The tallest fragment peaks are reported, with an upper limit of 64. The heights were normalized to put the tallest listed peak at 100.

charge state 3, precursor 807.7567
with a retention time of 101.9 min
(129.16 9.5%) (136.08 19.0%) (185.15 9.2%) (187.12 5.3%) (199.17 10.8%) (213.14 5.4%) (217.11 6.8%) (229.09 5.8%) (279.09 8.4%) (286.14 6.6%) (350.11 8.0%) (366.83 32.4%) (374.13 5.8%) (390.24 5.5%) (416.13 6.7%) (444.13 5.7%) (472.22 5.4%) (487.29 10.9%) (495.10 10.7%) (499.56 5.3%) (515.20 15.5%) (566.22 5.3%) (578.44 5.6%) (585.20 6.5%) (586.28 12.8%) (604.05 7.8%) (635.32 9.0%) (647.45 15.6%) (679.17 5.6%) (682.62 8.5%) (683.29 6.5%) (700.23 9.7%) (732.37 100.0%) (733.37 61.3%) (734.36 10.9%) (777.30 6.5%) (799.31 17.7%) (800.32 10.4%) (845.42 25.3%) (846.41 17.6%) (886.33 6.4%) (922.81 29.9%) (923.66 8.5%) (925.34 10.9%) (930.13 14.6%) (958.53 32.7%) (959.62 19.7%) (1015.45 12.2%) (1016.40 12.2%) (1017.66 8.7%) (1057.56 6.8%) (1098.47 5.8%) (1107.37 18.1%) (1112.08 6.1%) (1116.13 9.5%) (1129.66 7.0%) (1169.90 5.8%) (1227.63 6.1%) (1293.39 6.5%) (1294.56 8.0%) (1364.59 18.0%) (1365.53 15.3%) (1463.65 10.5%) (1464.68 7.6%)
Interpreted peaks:
374.13 → y4
578.44 → y6
635.32 → y7
732.37 → y8
366.83 → y8^2+
845.42 → y9
958.53 → y10
1057.56 → y11
229.09 → b2
472.22 → b4
585.20 → b5
700.23 → b6
799.31 → b7
886.33 → b8
1015.45 → b9
647.45 → b11^2+
1364.59 → b12
682.62 → b12^2+
1463.65 → b13
922.81 → b17^2+
129.16 → y1-18
136.08 → imm. Y
733.37 → y8 isotope
800.32 → b7 isotope
846.41 → y9 isotope
959.62 → y10 isotope
1365.53 → b12 isotope
1464.68 → b13 isotope
Peptide candidates:
* DLKDLDVSEYDAVIIPGGFGVAK, high, 99%
Elemental formula: C110H173N25O36
Precursor mass error: +0.3 ppm
Intensity explained: 63%
Cleavages seen: 15 of 22
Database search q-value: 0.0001

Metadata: The sample is from Xenopus laevis. Sample conditions: material: egg extract; extract: biotinylated H3.3 N-terminal tail peptide pull-down, streptavidin beads. The digestion used trypsin. The instrument in this experiment was Orbitrap Fusion; ions were fragmented by HCD. Expect fragment mass errors of up to 0.5 m/z.